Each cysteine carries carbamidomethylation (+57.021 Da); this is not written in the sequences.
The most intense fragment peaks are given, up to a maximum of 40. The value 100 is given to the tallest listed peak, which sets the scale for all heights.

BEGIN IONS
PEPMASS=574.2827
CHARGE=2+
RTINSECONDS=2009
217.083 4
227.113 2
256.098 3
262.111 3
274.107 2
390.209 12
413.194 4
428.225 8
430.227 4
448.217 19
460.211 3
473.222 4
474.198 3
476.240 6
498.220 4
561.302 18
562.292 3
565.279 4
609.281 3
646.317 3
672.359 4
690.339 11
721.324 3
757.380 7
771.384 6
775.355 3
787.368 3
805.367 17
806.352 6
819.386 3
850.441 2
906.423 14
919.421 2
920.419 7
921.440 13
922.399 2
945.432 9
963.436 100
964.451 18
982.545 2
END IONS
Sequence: ALGTDELGSER - firm, 99%
Molecular formula: C46H78N14O20 | Theoretical neutral mass: 1146.5517 Da | Matched intensity: 60% | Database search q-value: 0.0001 | Protein match: Prepronociceptin a (A0A8K9WR00) | Species: Oncorhynchus mykiss
Peak identities: 217.083 is TD internal | 448.217 is y4 | 473.222 is y9-H2O++ | 561.302 is y5 | 565.279 is precursor-H2O++ | 690.339 is y6 | 757.380 is b8 | 787.368 is y7-H2O | 805.367 is y7 | 906.423 is y8 | 945.432 is y9-H2O | 963.436 is y9

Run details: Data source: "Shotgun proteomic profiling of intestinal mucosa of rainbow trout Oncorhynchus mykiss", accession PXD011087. The biological source of the sample is Oncorhynchus mykiss. Conditions of this sample: material: posterior intestinal mucosa; treatment: mock exposure (sterile tryptic soya broth); time: 3 days post exposure; extract: FASP tryptic digest. Digested with trypsin. Data acquired on TripleTOF 5600.